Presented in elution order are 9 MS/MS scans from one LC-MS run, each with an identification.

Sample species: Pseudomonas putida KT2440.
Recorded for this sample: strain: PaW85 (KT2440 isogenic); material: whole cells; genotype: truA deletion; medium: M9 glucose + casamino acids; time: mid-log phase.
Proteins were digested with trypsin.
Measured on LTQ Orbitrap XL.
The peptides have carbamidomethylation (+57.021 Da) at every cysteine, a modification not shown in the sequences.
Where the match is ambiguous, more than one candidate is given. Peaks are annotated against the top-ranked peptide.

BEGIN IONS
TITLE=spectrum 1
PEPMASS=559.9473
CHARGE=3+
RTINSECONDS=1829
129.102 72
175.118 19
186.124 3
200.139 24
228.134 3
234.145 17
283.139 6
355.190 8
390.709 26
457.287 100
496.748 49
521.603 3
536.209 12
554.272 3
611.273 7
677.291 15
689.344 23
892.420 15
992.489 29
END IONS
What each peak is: [(175.118, "y1 +R"), (457.287, "y4 +PGK"), (355.190, "y6++ +HD"), (390.709, "y7++ +A"), (992.489, "y9 +PD"), (496.748, "y9++"), (689.344, "y14++"), (521.603, "y16+++ +GK"), (611.273, "b13++"), (283.139, "b3-H2O"), (554.272, "parent-NH3+++"), (186.124, "internal-GK"), (536.209, "internal-PDAHD")]
Match: DGKGAGTVPDAHDPGKR, 0.90
Modified residues: none; Precursor neutral mass: 1676.820 Da

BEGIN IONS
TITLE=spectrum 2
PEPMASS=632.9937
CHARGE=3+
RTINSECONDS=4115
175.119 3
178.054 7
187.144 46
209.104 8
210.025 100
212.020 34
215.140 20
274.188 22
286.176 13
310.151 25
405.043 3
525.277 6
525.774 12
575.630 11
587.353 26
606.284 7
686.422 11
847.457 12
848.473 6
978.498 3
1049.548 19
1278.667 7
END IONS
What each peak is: [(175.119, "y1 +R"), (274.188, "y2 +V"), (587.353, "y5 +LAE"), (686.422, "y6 +V"), (575.630, "y16+++"), (310.151, "b3 +TAH"), (606.284, "b12++")]
Match: TAHAHTPAATDHVLAEVR, 0.90
Modified residues: none; Precursor neutral mass: 1895.959 Da

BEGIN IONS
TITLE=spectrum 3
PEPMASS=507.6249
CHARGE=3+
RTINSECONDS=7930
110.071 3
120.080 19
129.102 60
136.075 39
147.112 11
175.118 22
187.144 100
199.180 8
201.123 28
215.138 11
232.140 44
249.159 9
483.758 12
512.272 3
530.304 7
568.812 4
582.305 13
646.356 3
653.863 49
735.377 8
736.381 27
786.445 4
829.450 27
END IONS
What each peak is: [(175.118, "y1 +R"), (530.304, "y6"), (829.450, "y9 +GEL"), (483.758, "y10++ +H"), (512.272, "y11++ +G"), (568.812, "y12++ +L"), (653.863, "y14++ +GL"), (215.138, "b2 +TL"), (187.144, "a2"), (110.071, "imm H")]
Match: TLGLLGHGELGGAVAR, 0.90
Modified residues: none; Precursor neutral mass: 1519.853 Da

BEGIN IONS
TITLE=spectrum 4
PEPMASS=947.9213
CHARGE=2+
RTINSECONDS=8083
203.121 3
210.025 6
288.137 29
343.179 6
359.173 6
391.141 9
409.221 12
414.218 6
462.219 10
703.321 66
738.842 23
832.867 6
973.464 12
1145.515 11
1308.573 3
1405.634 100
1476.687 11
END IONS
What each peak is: [(409.221, "y3 +FSR"), (973.464, "y8"), (1145.515, "y10 +GD"), (1308.573, "y11 +Y"), (1405.634, "y12 +P"), (703.321, "y12++"), (1476.687, "y13 +A"), (738.842, "y13++"), (832.867, "y15++ +GM"), (288.137, "b3 +VMG"), (203.121, "a2")]
Match: VMGMAPYGDASKYDFSR, 0.90
Modified residues: none; Precursor neutral mass: 1893.828 Da

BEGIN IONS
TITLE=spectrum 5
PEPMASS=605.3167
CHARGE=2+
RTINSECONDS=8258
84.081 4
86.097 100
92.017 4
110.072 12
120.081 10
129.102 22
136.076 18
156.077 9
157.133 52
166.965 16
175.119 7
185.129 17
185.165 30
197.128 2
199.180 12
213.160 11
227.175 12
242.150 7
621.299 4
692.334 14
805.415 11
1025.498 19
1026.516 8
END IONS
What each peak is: [(621.299, "y5"), (692.334, "y6 +A"), (805.415, "y7 +L"), (1025.498, "y9 +GY"), (185.129, "b2 +AI"), (242.150, "b3 +G"), (129.102, "y1-H2O"), (157.133, "a2"), (84.081, "imm K-NH3"), (86.097, "imm L/I"), (136.076, "imm Y")]
Match: AIGYLASNWSK, 0.99
Modified residues: none; Precursor neutral mass: 1208.619 Da

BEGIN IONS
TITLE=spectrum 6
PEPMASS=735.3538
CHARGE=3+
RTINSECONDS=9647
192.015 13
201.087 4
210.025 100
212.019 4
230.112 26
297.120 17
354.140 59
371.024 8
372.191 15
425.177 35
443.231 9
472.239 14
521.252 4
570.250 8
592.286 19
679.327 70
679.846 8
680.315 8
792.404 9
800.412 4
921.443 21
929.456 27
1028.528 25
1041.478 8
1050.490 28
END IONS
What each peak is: [(521.252, "y4"), (592.286, "y5 +A"), (679.327, "y6 +S"), (792.404, "y7 +I"), (921.443, "y8 +E"), (1050.490, "y9 +E"), (230.112, "b2 +TQ"), (472.239, "b4 +LE"), (1041.478, "b10"), (570.250, "internal-PASDAQ")]
Match: TQLEPASDAQIEEISACVSR, 0.90
Modified residues: only the fixed ones; Precursor neutral mass: 2203.040 Da

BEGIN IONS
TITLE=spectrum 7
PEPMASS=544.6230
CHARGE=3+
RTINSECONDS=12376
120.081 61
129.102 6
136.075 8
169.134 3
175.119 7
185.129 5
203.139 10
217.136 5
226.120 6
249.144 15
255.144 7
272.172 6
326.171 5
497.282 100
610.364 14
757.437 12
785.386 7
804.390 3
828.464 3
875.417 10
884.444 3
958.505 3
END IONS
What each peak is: [(175.119, "y1 +R"), (272.172, "y2 +P"), (497.282, "y4 +PQ"), (249.144, "y4++"), (610.364, "y5 +L"), (757.437, "y6 +F"), (828.464, "y7 +A"), (804.390, "b8"), (875.417, "b9 +A"), (255.144, "y2-NH3"), (185.129, "internal-AL"), (226.120, "internal-PQ"), (120.081, "imm F")]
Match: FGSAQALEAFLPQPR, 0.90
Modified residues: none; Precursor neutral mass: 1630.847 Da

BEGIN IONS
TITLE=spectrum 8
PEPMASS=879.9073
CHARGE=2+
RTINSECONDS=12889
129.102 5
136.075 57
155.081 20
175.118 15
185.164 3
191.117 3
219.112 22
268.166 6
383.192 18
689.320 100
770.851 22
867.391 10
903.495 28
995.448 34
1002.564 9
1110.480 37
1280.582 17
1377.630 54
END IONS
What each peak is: [(175.118, "y1 +R"), (867.391, "y6"), (995.448, "y8 +GA"), (1110.480, "y9 +D"), (1280.582, "y11 +GI"), (1377.630, "y12 +P"), (689.320, "y12++"), (770.851, "y13++ +Y"), (219.112, "b2 +FA"), (191.117, "a2"), (155.081, "internal-PG"), (268.166, "internal-PGI"), (383.192, "internal-PGID"), (136.075, "imm Y")]
Match: FAYPGIDGAFNNWMR, 0.99
Modified residues: none; Precursor neutral mass: 1757.800 Da

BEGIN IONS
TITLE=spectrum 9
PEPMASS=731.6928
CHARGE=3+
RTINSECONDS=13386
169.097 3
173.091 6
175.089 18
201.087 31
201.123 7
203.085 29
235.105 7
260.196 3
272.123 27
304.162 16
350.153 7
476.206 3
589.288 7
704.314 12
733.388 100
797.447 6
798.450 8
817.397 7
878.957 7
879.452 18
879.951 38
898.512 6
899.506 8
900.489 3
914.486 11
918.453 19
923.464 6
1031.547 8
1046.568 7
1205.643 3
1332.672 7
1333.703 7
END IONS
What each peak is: [(260.196, "y2 +LK"), (797.447, "y7"), (898.512, "y8 +T"), (878.957, "y17++"), (203.085, "b2 +MA"), (350.153, "b3 +F"), (175.089, "a2")]
Match: MAFSPAEQGASAFTSALEHLK, 0.90
Modified residues: none; Precursor neutral mass: 2192.057 Da